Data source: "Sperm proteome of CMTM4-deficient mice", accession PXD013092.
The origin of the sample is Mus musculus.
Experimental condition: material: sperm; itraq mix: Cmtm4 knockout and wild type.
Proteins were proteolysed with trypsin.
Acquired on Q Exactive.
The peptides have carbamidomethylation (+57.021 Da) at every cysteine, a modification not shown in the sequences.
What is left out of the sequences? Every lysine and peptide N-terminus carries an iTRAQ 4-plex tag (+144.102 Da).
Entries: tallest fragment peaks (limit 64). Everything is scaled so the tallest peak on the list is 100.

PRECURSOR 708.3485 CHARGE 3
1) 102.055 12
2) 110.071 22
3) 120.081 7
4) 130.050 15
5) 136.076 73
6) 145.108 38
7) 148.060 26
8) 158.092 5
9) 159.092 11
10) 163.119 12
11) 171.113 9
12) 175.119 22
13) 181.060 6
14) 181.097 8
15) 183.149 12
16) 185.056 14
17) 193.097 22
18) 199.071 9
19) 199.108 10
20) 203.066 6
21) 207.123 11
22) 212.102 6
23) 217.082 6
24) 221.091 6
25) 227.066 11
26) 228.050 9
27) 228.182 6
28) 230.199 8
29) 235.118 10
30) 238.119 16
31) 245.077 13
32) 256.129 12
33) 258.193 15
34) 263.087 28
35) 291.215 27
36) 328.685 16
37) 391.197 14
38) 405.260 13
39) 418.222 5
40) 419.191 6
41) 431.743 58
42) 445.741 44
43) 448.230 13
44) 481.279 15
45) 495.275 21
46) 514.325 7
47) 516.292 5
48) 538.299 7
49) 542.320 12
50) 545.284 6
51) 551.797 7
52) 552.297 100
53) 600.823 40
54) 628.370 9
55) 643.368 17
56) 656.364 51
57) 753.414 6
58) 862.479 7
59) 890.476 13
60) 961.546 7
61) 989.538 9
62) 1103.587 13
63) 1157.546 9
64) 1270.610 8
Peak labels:
mz,ion
148.060,y1
263.087,y2
258.193,b1
405.260,b2
542.320,b3
656.364,b4
328.685,b4++
753.414,b5
890.476,b6
445.741,b6++
989.538,b7
495.275,b7++
1103.587,b8
552.297,b8++
600.823,b9++
130.050,y1-H2O
245.077,y2-H2O
230.199,a1
514.325,a3
628.370,a4
862.479,a6
961.546,a7
171.113,int PT-CO
181.097,int PT-H2O
193.097,int GY-CO
199.108,int PT
207.123,int PH-CO
212.102,int NP
221.091,int GY
235.118,int PH
238.119,int PTG-H2O
256.129,int PTG
419.191,int PTGY
448.230,int NPHV
545.284,int PHVNP
102.055,E immonium
110.071,H immonium
120.081,F immonium
136.076,Y immonium
145.108,whole tag
ID: LFHNPHVNPLPTGYEDE (99%)
Elemental formula: C94[13C]3H139N24[15N]O29 | Calculated monoisotopic mass: 2122.0242 Da | Precursor mass error: -0.2 ppm | Explained intensity: 72% | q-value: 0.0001 | Source protein: Cytochrome c oxidase subunit 6A1, mitochondrial (Cox6a1, P43024) | Residues: 95-111 | Protein's organism: Mus musculus | Stretches of unproven order: L10-E15